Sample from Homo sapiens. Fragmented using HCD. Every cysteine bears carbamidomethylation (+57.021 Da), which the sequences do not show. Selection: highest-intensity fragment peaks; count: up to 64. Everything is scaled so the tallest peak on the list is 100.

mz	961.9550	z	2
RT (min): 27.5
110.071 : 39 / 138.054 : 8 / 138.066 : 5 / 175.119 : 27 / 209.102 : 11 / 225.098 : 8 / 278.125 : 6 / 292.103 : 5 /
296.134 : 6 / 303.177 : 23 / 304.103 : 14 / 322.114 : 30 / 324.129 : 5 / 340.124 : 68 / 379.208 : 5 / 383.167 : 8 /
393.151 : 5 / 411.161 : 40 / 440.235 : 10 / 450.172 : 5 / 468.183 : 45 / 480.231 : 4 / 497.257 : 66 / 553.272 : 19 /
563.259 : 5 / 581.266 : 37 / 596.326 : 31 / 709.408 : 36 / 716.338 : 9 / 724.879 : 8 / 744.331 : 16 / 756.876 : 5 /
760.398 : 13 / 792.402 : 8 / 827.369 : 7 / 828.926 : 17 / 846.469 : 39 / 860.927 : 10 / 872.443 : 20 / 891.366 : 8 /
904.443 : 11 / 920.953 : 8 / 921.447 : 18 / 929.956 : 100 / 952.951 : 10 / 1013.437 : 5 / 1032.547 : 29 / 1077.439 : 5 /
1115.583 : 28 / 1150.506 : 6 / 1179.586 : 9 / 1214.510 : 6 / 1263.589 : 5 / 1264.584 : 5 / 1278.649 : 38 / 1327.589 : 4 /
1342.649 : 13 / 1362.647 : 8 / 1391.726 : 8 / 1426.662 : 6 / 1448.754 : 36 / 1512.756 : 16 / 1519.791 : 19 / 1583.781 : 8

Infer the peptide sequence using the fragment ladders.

The 2+ precursor ion, m/z 961.9550, has neutral mass 1921.895 Da.

y ladder (C-terminus first), start = water + proton (19.018):
y1 175.119: +156.101 = R
y2 303.177: +128.058 = Q
y3 440.235: +137.058 = H
y4 497.257: +57.022 = G
y5 596.326: +99.069 = V
y6 709.408: +113.082 = L/I
y7 846.469: +137.061 = H
y8 1032.547: +186.078 = W
y9 1179.586: +147.039 = M(+15.99)
y10 1342.649: +163.063 = Y
y12 1512.756: +170.107 = a gap that fits A + V, or G + L/I (order open)
y13 1583.781: +71.025 = A
Remainder from the last y ion to MH+: 339.12 = an unread stretch

b series, N-terminal end first, starting from the mass of a proton (1.007):
b(n) 340.124: +339.117 = an unread stretch
b(n) 411.161: +71.037 = A
b(n) 468.183: +57.022 = G
b(n) 581.266: +113.083 = L/I
b(n) 744.331: +163.065 = Y
b(n) 891.366: +147.035 = M(+15.99)
b(n) 1077.439: +186.073 = W
b(n) 1214.510: +137.071 = H
b(n) 1327.589: +113.079 = L/I
b(n) 1426.662: +99.073 = V

Combined: <gap 339.117>AGLYM[Oxidation]WHLVGHQR. These steps give only the mass of each gap. Each L may be isoleucine.

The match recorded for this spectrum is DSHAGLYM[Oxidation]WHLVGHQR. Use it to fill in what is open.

339.117 Da is DSH, whose residues add up to 339.118.
Its calculated mass is 1921.901 Da, and the precursor gives 1921.895.

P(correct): 99%
Assigned peaks: 175.119 -> y1 | 303.177 -> y2 | 440.235 -> y3 | 497.257 -> y4 | 596.326 -> y5 | 709.408 -> y6 | 846.469 -> y7 | 1032.547 -> y8 | 1179.586 -> y9 | 1342.649 -> y10 | 1512.756 -> y12 | 756.876 -> y12^2+ | 1583.781 -> y13 | 792.402 -> y13^2+ | 860.927 -> y14^2+ | 904.443 -> y15^2+ | 340.124 -> b3 | 411.161 -> b4 | 468.183 -> b5 | 581.266 -> b6 | 744.331 -> b7 | 891.366 -> b8 | 1077.439 -> b9 | 1214.510 -> b10 | 1327.589 -> b11 | 1426.662 -> b12 | 480.231 -> y4-17 | 1115.583 -> y9-64 | 1278.649 -> y10-64 | 1391.726 -> y11-64 | 1448.754 -> y12-64 | 724.879 -> y12-64^2+ | 1519.791 -> y13-64 | 760.398 -> y13-64^2+ | 828.926 -> y14-64^2+ | 872.443 -> y15-64^2+ | 322.114 -> b3-18 | 393.151 -> b4-18 | 450.172 -> b5-18 | 563.259 -> b6-18 | 827.369 -> b8-64 | 1150.506 -> b10-64 | 1263.589 -> b11-64 | 383.167 -> a4 | 553.272 -> a6 | 716.338 -> a7 | 929.956 -> precursor-64^2+ | 952.951 -> precursor-18^2+ | 209.102 -> HA internal | 225.098 -> SH internal | 278.125 -> SHA-18 internal | 296.134 -> SHA internal | 379.208 -> HAGL internal | 110.071 -> H immonium | 1264.584 -> b11-64 M+1